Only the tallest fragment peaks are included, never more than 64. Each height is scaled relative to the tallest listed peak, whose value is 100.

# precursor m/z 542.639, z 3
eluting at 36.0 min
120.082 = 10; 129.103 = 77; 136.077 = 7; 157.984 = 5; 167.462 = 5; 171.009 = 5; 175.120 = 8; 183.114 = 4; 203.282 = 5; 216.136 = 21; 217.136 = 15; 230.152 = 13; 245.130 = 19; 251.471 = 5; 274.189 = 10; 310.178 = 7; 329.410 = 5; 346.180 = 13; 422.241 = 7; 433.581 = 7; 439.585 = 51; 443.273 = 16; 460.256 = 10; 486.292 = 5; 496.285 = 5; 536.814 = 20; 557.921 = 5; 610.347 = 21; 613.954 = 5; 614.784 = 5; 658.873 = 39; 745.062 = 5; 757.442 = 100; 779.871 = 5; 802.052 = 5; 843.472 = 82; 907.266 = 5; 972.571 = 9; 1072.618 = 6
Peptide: (pyro)-QVVPFTKPASKGEVR
Certainty: 99%
Other contenders: -
PTMs: cyclisation to pyroglutamate on the N-terminus
Formula: C74H120N20O21
Intensity explained: 45%
Protein: Protein 4.1 homolog isoform X1 (LOC113494423, A0A7E5VJS5)
Position in protein: 1886-1900
Taxon: Trichoplusia ni
Neutral mass: 1624.895 Da
Assignments:
- y8, 843.472
- y12 3+, 439.585
- y12 2+, 658.873
- y11 2+, 610.347
- y10 2+, 536.814
- internal-PFT, 346.180
- F immonium, 120.082
- y4, 460.256
- y2, 274.189
- y1, 175.120
- b3, 310.178
- y8 2+, 422.241
- y10, 1072.618
- y9 2+, 486.292
- a2, 183.114

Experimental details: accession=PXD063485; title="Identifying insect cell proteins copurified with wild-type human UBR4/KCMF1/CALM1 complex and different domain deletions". Organism(s): Trichoplusia ni. Conditions of this sample: strain: High Five cells; material: purified recombinant human UBR4/KCMF1/CALM1 complex with copurified insect proteins; extract: HisTrap affinity and size-exclusion purification. Digestion: trypsin. Data were collected with HCD fragmentation on Orbitrap Exploris 480.